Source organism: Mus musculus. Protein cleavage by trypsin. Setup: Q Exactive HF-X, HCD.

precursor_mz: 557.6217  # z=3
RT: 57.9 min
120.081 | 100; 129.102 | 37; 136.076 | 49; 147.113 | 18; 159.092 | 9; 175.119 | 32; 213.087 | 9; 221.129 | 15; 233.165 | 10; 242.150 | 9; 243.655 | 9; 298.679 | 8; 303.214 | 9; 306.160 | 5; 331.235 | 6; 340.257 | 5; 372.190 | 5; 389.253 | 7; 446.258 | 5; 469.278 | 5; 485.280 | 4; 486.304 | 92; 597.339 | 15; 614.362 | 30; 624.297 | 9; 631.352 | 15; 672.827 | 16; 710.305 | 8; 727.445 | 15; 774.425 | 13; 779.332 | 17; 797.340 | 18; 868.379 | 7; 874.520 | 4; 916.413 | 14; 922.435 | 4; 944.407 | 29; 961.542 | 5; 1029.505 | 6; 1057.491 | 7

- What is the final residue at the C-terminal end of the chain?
  R (arginine).

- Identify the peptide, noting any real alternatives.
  {"SRDSTYSFLQPLTR": 0.99}

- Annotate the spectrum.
  y1 (175.119) | y3 (389.253) | y4 (486.304) | y4²⁺ (243.655) | y5 (614.362) | y6 (727.445) | y7 (874.520) | y8 (961.542) | b6 (710.305) | b7 (797.340) | b8 (944.407) | b9 (1057.491) | y4-NH3 (469.278) | y5-NH3 (597.339) | y5-H2O²⁺ (298.679) | b7-H2O (779.332) | a8 (916.413) | a9 (1029.505) | int(LQ) (242.150) | imm. F (120.081) | imm. Y (136.076)